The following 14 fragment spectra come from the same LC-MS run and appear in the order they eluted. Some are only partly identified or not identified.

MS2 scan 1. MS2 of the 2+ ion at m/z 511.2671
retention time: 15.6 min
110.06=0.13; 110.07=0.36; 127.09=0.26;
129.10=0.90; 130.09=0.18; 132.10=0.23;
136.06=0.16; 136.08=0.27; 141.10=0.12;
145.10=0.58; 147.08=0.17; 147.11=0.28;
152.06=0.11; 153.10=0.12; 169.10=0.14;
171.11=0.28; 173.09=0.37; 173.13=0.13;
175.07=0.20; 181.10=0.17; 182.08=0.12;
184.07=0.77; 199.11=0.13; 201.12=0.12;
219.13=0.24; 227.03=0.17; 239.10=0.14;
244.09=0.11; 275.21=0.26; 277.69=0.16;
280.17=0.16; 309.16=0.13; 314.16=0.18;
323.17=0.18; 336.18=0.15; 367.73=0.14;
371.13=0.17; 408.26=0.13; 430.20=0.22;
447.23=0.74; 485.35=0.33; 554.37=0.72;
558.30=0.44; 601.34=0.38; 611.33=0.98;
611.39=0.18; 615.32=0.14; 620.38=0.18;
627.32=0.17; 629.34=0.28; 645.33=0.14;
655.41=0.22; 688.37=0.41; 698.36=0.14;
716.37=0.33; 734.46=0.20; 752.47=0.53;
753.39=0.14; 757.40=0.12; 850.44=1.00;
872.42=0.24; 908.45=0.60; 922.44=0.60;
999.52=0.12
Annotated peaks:
- 132.10: y1
- 219.13: y2
- 430.20: b4
- 558.30: b5
- 629.34: b6
- 716.37: b7
- 201.12: y2-H2O
- 611.33: b6-H2O
- 698.36: b7-H2O
- 872.42: b9-H2O
- 601.34: a6
- 688.37: a7
Candidate sequences:
* RESGKASSSL (confidence 98%)

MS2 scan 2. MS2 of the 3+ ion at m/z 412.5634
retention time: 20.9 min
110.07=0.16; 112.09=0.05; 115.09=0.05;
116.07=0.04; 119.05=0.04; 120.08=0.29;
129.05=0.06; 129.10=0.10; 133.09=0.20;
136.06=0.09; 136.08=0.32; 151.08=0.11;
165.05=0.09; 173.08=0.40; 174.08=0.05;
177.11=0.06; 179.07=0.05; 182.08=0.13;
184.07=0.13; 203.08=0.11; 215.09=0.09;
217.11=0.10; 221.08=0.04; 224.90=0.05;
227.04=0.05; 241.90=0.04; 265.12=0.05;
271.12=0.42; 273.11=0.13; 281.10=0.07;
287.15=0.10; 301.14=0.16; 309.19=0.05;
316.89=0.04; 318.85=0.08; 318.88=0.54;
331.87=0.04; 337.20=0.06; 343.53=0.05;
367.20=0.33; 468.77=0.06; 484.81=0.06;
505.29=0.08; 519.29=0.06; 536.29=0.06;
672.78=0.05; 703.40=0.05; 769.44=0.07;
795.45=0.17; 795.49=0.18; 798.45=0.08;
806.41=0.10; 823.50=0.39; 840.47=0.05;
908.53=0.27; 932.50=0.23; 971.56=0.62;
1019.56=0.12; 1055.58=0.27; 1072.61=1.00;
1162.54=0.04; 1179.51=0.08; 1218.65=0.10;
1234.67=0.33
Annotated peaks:
- 182.08: y1
- 795.45: y6
- 932.50: y7
- 840.47: b6
- 265.12: y2-H2O
- 536.29: y8-NH3++
- 287.15: b2-NH3
- 468.77: b7-NH3++
- 519.29: b8-NH3++
- 110.07: imm H
- 112.09: imm R-NH3
- 120.08: imm F
- 136.08: imm Y
Candidate sequences:
* FRHRSRLTY (confidence 99%)

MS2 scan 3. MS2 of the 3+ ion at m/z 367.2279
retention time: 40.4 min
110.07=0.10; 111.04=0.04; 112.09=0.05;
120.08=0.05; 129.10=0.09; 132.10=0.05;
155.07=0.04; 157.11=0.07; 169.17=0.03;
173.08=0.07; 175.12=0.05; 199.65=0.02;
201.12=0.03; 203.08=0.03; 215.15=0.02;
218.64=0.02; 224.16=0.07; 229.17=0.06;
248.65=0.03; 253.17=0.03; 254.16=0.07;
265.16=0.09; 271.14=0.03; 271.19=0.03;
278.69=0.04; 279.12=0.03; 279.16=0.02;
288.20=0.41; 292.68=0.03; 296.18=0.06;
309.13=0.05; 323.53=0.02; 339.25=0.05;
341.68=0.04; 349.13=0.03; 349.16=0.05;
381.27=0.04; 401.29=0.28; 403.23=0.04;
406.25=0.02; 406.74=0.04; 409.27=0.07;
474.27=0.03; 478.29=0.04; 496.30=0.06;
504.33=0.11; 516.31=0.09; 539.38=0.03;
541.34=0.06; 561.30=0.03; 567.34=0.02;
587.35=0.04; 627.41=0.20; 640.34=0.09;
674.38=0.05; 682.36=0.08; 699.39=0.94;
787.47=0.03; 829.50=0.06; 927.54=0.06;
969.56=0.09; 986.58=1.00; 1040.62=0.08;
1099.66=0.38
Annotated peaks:
- 132.10: y1
- 288.20: y2
- 401.29: y3
- 516.31: y4
- 587.35: y5
- 674.38: y6
- 787.47: y7
- 157.11: b2++
- 292.68: b5++
- 699.39: b6
- 406.74: b7++
- 296.18: b2-NH3
- 409.27: b3-NH3
- 496.30: b4-NH3
- 248.65: b4-NH3++
- 567.34: b5-NH3
- 682.36: b6-NH3
- 341.68: b6-NH3++
- 1099.66: precursor
- 112.09: imm R-NH3
Candidate sequences:
* RRLSADIRL (confidence 99%)

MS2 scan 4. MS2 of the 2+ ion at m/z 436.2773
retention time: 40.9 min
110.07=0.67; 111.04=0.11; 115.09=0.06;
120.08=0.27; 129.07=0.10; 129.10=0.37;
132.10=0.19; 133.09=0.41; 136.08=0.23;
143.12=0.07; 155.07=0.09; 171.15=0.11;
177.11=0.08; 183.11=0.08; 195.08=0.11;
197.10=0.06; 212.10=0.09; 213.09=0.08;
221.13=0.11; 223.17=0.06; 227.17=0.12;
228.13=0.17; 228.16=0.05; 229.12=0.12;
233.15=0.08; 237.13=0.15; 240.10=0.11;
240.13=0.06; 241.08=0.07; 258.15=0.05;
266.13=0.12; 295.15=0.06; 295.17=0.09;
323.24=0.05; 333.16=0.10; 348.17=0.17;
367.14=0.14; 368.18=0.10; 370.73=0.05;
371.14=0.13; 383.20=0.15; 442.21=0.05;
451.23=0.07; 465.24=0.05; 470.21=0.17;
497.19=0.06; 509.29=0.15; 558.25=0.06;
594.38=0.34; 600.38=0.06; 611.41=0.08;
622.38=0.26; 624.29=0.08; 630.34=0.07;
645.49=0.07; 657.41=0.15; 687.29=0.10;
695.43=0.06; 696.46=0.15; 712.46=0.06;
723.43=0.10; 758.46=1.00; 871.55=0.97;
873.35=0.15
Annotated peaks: no assignments
Candidate sequences: unknown

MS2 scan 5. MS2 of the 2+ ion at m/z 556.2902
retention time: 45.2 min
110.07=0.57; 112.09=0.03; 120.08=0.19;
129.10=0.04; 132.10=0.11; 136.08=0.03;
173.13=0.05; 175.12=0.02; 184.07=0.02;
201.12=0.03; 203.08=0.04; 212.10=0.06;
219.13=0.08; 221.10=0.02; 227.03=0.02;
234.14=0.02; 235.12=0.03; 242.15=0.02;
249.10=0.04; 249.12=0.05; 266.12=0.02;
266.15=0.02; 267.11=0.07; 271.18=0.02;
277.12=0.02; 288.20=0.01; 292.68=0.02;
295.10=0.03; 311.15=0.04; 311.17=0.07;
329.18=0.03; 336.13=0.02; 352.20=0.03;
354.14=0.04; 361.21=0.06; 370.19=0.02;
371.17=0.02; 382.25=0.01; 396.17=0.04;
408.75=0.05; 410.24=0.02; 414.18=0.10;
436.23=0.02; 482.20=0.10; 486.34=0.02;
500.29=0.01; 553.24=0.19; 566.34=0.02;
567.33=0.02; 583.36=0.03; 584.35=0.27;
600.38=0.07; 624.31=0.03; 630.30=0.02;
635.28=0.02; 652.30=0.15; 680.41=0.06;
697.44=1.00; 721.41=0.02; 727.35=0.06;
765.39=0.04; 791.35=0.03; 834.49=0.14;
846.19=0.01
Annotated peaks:
- 132.10: y1
- 219.13: y2
- 354.14: b3
- 482.20: b4
- 553.24: b5
- 277.12: b5++
- 652.30: b6
- 765.39: b7
- 201.12: y2-H2O
- 329.18: y3-H2O
- 336.13: b3-H2O
- 635.28: b6-NH3
- 624.31: a6
- 436.23: internal HQAV
- 110.07: imm H
Candidate sequences:
* SEHQAVLQSL (confidence 98%)
Likely also present: FEHPNVVRL, charge 2, m/z 555.81; its peaks: y2 288.20, b3 414.18, y4 486.34, y5 600.38, y6 697.44, y7 834.49

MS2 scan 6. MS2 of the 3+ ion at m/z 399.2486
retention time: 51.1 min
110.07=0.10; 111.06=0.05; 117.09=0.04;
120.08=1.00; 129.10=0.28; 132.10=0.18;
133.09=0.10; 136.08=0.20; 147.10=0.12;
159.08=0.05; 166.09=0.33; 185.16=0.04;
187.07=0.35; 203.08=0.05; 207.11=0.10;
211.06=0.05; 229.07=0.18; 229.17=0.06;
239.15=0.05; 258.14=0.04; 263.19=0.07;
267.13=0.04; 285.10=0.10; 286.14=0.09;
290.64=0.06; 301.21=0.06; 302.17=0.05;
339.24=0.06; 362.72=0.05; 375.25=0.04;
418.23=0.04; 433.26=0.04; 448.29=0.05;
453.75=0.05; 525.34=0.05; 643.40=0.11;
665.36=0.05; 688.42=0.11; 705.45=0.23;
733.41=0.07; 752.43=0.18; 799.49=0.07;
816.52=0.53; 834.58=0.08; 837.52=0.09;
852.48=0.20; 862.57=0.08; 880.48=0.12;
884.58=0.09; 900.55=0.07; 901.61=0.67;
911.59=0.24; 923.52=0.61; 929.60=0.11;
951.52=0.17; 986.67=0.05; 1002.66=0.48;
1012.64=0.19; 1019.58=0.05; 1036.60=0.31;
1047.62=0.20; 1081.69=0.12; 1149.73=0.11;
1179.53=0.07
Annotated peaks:
- 166.09: y1
- 267.13: y2
- 263.19: b4++
- 688.42: b5
- 816.52: b6
- 929.60: b7
- 239.15: b2-NH3
- 120.08: b2-NH3++
- 799.49: b6-NH3
- 911.59: b7-H2O
- 1012.64: b8-H2O
- 901.61: a7
- 136.08: imm Y
Candidate sequences:
* VRLRYKLTF (confidence 95%)

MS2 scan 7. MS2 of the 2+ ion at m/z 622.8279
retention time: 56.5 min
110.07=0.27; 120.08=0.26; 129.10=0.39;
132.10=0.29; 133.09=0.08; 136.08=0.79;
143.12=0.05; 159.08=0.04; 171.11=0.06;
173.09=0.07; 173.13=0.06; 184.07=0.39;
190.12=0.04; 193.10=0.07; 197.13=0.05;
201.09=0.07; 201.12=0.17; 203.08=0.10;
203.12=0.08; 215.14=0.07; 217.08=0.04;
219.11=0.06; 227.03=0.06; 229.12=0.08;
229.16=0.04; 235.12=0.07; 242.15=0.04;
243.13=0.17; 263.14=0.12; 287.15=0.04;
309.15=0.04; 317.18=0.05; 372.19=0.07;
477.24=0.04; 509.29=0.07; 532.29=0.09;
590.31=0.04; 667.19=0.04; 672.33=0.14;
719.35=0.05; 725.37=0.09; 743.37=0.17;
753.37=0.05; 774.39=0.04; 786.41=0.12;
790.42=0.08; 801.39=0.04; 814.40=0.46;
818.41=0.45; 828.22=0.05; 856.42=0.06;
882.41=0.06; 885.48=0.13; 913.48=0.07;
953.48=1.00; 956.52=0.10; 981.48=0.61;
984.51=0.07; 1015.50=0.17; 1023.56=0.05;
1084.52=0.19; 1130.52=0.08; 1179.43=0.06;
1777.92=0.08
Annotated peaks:
- 132.10: y1
- 672.33: b6
- 743.37: b7
- 372.19: b7++
- 814.40: b8
- 913.48: b9
- 984.51: b10
- 243.13: y2-H2O
- 786.41: a8
- 885.48: a9
- 956.52: a10
Candidate sequences:
* READSIAAVAEL (confidence 95%)

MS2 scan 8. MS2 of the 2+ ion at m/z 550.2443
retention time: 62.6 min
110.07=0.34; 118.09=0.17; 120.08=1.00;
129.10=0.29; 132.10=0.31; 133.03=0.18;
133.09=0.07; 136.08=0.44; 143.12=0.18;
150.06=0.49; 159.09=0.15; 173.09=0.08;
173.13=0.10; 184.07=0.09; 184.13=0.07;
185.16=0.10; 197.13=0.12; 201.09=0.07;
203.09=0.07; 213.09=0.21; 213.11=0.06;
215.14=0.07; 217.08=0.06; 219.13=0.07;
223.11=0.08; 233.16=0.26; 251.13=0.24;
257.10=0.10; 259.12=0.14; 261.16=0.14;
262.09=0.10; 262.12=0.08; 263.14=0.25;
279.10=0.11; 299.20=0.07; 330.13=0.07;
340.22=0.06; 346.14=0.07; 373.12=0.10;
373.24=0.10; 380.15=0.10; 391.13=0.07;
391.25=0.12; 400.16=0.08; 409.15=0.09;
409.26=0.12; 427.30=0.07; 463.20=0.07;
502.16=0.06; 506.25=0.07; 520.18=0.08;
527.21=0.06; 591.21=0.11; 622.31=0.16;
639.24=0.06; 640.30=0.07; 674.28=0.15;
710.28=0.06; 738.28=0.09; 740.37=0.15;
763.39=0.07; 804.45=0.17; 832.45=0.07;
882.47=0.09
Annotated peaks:
- 150.06: y1
- 263.14: y2
- 201.09: b2
- 330.13: b3
- 591.21: b5
- 738.28: b6
- 527.21: b5-CH4SO
- 674.28: b6-CH4SO
- 173.09: a2
- 710.28: a6
- 373.12: internal EM[Oxidation]N-H2O
- 391.13: internal EM[Oxidation]N
- 409.15: internal M[Oxidation]NF
- 120.08: imm F
Candidate sequences:
* AEEM[Oxidation]NFVLM (confidence 95%)

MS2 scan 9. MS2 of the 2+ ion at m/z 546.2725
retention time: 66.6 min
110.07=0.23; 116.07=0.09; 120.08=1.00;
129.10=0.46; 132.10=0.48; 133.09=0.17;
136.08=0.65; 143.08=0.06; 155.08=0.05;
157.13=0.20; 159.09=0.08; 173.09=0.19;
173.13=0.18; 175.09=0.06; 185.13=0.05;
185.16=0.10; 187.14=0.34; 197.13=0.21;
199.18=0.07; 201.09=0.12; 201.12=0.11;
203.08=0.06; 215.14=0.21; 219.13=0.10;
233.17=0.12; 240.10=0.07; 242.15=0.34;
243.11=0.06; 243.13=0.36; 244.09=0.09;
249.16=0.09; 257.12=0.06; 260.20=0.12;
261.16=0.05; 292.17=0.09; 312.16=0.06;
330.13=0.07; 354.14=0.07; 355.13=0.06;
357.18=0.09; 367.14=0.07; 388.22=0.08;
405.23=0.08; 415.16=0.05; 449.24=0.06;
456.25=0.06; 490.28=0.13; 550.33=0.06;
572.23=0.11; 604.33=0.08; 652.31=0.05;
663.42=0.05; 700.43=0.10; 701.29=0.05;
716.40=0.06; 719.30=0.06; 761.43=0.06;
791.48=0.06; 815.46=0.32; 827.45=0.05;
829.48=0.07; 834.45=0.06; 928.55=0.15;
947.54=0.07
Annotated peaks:
- 132.10: y1
- 201.09: b2
- 330.13: b3
- 572.23: b5
- 719.30: b6
- 242.15: y2-H2O
- 243.13: y2-NH3
- 701.29: b6-H2O
- 173.09: a2
- 120.08: imm F
Candidate sequences:
* AEEQNFLQL (confidence 90%)

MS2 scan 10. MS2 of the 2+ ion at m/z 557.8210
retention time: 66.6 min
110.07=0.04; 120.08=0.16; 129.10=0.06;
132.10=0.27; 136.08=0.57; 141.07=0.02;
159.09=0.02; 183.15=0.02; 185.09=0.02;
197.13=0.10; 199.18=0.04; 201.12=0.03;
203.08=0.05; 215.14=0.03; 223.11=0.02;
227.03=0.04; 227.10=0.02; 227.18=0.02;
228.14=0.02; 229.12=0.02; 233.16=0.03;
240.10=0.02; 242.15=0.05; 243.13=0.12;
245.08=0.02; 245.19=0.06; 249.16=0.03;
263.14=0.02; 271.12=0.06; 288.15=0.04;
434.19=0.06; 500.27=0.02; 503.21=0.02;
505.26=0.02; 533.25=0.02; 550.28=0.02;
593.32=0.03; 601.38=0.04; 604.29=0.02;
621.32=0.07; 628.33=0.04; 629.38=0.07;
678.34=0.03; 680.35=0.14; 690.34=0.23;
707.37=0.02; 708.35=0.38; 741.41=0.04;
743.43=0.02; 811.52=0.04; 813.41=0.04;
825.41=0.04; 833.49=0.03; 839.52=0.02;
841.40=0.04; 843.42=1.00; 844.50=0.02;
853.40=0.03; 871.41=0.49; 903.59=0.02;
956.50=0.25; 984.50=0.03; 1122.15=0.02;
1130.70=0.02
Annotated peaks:
- 132.10: y1
- 500.27: b4
- 628.33: b5
- 741.41: b6
- 243.13: y2-H2O
Candidate sequences:
* KEIEQLIEL (confidence 35%)
* ELQKEIEIL (confidence 25%)
The evidence is split between these peptides.

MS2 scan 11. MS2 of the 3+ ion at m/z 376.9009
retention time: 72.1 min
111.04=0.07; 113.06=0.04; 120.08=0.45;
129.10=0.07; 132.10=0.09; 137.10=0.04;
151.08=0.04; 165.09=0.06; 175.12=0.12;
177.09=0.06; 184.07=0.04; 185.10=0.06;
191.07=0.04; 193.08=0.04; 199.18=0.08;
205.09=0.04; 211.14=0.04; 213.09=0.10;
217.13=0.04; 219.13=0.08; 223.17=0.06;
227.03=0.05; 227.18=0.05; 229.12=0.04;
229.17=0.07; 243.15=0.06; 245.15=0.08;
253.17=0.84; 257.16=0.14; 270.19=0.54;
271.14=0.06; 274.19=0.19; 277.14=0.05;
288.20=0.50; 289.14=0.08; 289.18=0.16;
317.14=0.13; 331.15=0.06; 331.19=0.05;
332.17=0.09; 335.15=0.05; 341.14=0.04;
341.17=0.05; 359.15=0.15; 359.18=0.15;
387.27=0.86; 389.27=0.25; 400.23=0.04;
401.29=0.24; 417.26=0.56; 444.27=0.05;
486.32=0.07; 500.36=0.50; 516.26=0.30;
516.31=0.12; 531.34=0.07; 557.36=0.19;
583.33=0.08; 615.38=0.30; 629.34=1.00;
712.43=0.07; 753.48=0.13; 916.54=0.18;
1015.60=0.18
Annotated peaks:
- 274.19: y2
- 387.27: y3
- 500.36: y4
- 615.38: y5
- 712.43: y6
- 1015.60: y8
- 270.19: b2
- 417.26: b3
- 629.34: b5
- 257.16: y2-NH3
- 253.17: b2-NH3
- 400.23: b3-NH3
- 389.27: a3
- 199.18: internal IL-CO
- 213.09: internal PD
- 227.18: internal IL
- 229.12: internal DI
- 516.26: internal RFPD
- 120.08: imm F
Candidate sequences:
* IRFPDILRV (confidence 98%)

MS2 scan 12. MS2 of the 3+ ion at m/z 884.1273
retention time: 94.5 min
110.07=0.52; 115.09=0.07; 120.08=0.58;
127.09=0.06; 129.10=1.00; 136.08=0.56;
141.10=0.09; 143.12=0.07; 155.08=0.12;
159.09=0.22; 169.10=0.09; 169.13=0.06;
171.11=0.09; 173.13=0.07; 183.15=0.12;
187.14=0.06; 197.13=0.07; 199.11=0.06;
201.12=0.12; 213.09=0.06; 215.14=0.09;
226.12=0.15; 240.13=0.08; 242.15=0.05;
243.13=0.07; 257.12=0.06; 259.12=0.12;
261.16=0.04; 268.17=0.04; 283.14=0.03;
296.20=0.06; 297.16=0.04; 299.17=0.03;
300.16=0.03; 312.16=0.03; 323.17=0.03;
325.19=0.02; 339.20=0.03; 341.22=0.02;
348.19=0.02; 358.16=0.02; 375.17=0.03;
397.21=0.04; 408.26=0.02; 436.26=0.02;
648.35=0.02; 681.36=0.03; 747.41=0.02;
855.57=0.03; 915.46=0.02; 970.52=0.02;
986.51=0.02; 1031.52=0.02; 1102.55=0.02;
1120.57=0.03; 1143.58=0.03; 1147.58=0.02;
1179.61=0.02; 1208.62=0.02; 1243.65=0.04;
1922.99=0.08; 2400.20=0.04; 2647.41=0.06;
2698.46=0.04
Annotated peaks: no assignments
Candidate sequences: unidentified

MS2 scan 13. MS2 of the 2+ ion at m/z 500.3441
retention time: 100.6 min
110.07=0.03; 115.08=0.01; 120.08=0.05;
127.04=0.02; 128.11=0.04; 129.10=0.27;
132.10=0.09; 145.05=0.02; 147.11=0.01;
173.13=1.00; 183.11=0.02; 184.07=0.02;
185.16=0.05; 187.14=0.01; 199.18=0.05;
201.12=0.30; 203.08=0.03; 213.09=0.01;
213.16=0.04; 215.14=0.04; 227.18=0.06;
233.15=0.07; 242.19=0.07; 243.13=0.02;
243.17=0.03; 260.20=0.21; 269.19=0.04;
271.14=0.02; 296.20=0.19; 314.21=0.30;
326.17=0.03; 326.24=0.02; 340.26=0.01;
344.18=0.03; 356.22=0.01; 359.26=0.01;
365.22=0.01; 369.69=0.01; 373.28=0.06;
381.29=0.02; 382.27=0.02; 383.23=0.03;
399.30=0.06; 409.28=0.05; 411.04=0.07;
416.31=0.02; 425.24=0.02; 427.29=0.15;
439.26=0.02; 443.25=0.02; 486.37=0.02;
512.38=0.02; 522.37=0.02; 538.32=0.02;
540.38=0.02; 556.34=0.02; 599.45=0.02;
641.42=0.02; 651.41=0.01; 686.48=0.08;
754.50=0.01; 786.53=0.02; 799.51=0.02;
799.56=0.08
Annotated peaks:
- 132.10: y1
- 260.20: y2
- 373.28: y3
- 486.37: y4
- 599.45: y5
- 686.48: y6
- 799.56: y7
- 201.12: b2
- 314.21: b3
- 242.19: y2-H2O
- 243.17: y2-NH3
- 183.11: b2-H2O
- 296.20: b3-H2O
- 383.23: b4-H2O
- 173.13: a2
- 199.18: internal IL-CO
- 227.18: internal IL
- 340.26: internal LLI
- 427.29: internal ILSL
Candidate sequences:
* SILSLLIKL (confidence 99%)

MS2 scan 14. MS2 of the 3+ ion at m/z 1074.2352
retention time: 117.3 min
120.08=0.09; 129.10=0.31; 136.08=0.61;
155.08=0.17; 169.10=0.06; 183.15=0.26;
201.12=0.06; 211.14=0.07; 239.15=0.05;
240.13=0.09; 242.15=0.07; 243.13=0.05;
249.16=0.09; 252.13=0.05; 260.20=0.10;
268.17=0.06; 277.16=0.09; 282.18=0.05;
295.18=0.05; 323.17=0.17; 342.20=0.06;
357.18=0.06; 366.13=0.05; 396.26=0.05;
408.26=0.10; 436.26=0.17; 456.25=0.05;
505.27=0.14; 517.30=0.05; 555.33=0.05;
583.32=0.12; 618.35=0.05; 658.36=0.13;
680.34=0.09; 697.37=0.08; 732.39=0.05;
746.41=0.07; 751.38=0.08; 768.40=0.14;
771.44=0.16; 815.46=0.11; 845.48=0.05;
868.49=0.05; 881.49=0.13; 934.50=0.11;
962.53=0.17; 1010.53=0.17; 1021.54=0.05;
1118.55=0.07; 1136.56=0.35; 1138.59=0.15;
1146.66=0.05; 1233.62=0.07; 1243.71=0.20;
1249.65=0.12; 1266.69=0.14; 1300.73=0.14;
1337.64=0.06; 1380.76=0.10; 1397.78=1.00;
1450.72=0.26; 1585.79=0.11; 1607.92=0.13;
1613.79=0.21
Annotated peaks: no assignments
Candidate sequences: no reliable match

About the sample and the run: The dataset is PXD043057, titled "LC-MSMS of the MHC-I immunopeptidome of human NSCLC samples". Species of origin: Homo sapiens. Recorded for this sample: material: lung tumor tissue; clinical group: non-small cell lung carcinoma; extract: MHC class I immunoprecipitation (W6/32), eluted peptides. The peptides were analyzed without enzymatic digestion. The mass spectrometer was orbitrap.